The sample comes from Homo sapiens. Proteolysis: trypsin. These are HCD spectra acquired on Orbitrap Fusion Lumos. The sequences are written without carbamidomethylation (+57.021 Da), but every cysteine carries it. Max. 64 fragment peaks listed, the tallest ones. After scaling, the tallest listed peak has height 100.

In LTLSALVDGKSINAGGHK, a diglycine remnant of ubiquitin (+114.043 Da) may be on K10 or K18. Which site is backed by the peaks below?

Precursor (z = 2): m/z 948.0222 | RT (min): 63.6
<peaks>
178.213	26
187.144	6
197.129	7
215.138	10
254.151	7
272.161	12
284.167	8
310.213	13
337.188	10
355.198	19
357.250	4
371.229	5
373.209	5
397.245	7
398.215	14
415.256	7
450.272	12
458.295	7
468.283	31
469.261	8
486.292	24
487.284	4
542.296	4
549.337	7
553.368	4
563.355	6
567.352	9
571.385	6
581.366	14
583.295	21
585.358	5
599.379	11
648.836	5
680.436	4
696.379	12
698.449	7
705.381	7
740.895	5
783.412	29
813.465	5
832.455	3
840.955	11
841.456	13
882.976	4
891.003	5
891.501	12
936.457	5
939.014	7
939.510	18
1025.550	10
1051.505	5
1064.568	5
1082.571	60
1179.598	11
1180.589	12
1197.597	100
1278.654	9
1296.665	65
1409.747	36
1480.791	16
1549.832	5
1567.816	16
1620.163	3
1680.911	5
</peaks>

The modification is located at K10, i.e. LTLSALVDGK(+114.04)SINAGGHK. The fragment evidence, y2+ at 284.167 and y8+ at 783.412, agrees with K10 but not with K18.

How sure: 99%
Annotated peaks:
187.144,a2+
197.129,b2-H2O+
215.138,b2+
254.151,internal LSA-H2O
272.161,internal LSA
284.167,y2+
310.213,b3-H2O+
371.229,internal SALV
373.209,internal TLSA
397.245,b4-H2O+
398.215,y4+
415.256,b4+
458.295,a5+
468.283,b5-H2O+
486.292,b5+
571.385,a6+
581.366,b6-H2O+
583.295,y6+
599.379,b6+
648.836,y12++
680.436,b7-H2O+
696.379,y7+
698.449,b7+
705.381,y13++
740.895,y14++
783.412,y8+
813.465,b8+
840.955,y16++
841.456,y16++ isotope
882.976,y17-NH3++
939.014,p-H2O++
939.510,p-NH3++
1025.550,y9+
1064.568,y10-H2O+
1082.571,y10+
1179.598,y11-H2O+
1197.597,y11+
1278.654,y12-H2O+
1296.665,y12+
1409.747,y13+
1480.791,y14+
1567.816,y15+
1680.911,y16+